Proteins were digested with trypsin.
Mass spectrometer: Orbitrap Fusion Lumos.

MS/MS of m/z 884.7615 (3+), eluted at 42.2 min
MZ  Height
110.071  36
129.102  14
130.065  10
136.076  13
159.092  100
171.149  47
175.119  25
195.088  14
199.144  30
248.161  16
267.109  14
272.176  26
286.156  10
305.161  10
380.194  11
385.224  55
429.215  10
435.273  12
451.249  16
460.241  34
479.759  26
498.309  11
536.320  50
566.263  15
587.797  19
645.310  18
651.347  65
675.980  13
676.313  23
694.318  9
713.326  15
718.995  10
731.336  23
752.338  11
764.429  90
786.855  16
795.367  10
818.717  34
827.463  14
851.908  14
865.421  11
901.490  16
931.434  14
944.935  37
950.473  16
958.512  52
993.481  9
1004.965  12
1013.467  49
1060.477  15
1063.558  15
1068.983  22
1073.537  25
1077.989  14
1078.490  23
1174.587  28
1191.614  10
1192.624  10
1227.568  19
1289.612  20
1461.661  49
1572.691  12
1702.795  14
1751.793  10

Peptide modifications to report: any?
None to report.

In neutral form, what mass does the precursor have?
Taking the proton mass 1.00728 off the m/z and then multiplying by 3 gives 2651.263 Da.

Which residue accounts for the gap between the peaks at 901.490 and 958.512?
The residue matching the gap of 57.022 is glycine (G), residue mass 57.021.

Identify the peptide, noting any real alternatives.
VVWIEHGELQGDDTDGHIDTIFR - 0.99

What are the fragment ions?
110.07 imm(H); 159.09 imm(W); 171.15 a2; 175.12 y1; 195.09 internal HG; 199.14 b2; 267.11 internal EH; 286.16 internal VW; 305.16 y2-NH3; 380.19 internal IEH; 385.22 b3; 429.22 internal WIE; 435.27 y3; 451.25 y7++; 479.76 y8++; 498.31 b4; 536.32 y4; 587.80 y10++; 645.31 y11++; 651.35 y5; 694.32 y12-NH3++; 731.34 y13++; 764.43 y6; 786.86 y14-NH3++; 795.37 y14++; 818.72 y21+++; 851.91 y15++; 901.49 y7; 944.94 b17++; 950.47 b8; 958.51 y8; 1013.47 y18++; 1063.56 b9; 1068.98 y19-H2O++; 1073.54 y9; 1077.99 y19++; 1078.49 y19++ isotope; 1174.59 y10; 1191.61 b10; 1192.62 b10 isotope; 1227.57 y21++; 1289.61 y11; 1461.66 y13; 1572.69 y14-NH3; 1702.80 y15; 1751.79 b16